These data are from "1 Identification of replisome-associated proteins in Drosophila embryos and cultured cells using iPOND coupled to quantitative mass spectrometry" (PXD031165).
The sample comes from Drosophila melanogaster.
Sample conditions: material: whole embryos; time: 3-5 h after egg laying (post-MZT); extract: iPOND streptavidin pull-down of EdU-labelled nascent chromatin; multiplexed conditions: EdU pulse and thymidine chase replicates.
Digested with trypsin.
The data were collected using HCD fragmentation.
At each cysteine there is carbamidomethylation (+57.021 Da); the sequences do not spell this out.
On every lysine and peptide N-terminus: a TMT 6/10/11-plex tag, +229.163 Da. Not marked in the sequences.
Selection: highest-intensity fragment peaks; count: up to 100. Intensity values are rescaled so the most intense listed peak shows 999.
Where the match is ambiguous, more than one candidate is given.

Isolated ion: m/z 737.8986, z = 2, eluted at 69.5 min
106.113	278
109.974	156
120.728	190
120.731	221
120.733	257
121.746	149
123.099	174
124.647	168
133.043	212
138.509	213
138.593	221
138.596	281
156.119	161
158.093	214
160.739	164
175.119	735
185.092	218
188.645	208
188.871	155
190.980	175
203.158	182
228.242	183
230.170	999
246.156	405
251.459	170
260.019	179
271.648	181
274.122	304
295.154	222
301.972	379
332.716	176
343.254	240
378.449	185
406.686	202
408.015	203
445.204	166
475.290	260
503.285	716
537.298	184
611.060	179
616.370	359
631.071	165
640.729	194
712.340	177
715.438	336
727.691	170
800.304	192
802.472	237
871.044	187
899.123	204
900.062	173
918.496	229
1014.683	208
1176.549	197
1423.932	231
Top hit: LCIVSNPSEAR (prob. 0.99)
Modified residues: only the fixed ones
Formula: C59[13C]4H108N17[15N]O20S
Calculated monoisotopic mass: 1473.7813 Da
Precursor mass error: +0.9 ppm
Explained intensity: 36%
Bond coverage: 7 of 10
Protein: RE27227p (CstF64, Q86NL1)
Species: Drosophila melanogaster
Interpreted peaks: immonium C(cam) 133.043 | y1-NH3 158.093 | y1 175.119 | cleaved tag 230.170 | y2 246.156 | b1 343.254 | y4-NH3 445.204 | a2 475.290 | b2 503.285 | b3 616.370 | b4 715.438 | b5 802.472